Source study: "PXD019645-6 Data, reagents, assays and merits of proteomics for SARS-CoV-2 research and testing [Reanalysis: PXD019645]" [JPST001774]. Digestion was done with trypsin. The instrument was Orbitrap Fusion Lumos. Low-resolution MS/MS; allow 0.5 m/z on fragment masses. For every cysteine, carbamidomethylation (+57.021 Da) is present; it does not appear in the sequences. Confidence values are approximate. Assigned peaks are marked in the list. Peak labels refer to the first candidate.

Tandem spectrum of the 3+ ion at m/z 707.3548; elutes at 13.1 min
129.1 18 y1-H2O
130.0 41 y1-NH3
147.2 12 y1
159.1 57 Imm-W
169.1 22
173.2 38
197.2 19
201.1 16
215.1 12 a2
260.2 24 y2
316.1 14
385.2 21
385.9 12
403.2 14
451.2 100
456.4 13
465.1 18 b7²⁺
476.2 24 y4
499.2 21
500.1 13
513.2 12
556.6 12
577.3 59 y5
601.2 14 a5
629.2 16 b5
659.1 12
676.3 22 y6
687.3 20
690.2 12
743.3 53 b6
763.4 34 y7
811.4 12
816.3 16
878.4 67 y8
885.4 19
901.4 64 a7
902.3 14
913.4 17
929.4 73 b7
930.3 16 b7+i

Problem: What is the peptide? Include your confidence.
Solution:
* LEDRDNWISLDSVTSEIK (99%)

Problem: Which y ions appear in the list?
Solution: y1, y2, y4, y5, y6, y7 and y8.

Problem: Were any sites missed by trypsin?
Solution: 1, located after R4.

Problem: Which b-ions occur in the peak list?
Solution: b5, b6 and b7.